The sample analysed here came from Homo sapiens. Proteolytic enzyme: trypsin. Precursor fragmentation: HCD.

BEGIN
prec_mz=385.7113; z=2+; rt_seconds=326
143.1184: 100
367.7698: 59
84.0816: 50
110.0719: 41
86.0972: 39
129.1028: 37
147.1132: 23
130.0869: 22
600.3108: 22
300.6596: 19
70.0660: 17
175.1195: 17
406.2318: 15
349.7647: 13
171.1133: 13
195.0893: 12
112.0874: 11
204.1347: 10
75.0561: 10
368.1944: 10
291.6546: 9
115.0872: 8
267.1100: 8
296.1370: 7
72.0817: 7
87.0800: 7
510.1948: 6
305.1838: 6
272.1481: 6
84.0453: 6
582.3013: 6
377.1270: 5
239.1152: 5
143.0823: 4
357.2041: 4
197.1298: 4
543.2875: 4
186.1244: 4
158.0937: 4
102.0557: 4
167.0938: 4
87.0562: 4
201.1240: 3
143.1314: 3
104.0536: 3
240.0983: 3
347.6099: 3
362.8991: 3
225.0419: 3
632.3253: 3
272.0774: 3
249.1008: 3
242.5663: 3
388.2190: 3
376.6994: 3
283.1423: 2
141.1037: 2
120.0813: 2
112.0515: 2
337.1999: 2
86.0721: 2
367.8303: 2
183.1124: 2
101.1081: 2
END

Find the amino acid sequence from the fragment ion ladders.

The precursor is at m/z 385.7113, its charge is 2+, and its neutral mass is 769.408 Da.

y series, C-terminal residue first, counted from water plus a proton (19.018):
y1 147.1132: +128.0954 = K
y2 204.1347: +57.0215 = G
y3 305.1838: +101.0491 = T
y4 406.2318: +101.0480 = T
y5 543.2875: +137.0557 = H
y6 600.3108: +57.0233 = G
Beyond the last y ion, up to the whole peptide (MH+): 170.10 = a gap consistent with A + V, or G + L/I

Partial sequence: [170.10]GHTTGK.

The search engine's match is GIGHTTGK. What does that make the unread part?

GI weighs 170.106, for the gap of 170.10.
Whole peptide: calculated 769.408 Da, measured 769.408.

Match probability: 0.99
Fragment assignments: 84.08 -> imm. K-NH3 | 86.10 -> imm. L/I | 101.11 -> imm. K | 110.07 -> imm. H | 129.10 -> y1-H2O | 130.09 -> y1-NH3 | 143.12 -> a2 | 147.11 -> y1 | 167.09 -> internal-GH-CO | 171.11 -> b2 | 186.12 -> y2-H2O | 195.09 -> internal-GH | 204.13 -> y2 | 239.12 -> internal-HT | 272.15 -> y5++ | 291.65 -> y6-H2O++ | 296.14 -> internal-GHT | 300.66 -> y6++ | 305.18 -> y3 | 357.20 -> y7++ | 388.22 -> y4-H2O | 406.23 -> y4 | 543.29 -> y5 | 582.30 -> y6-H2O | 600.31 -> y6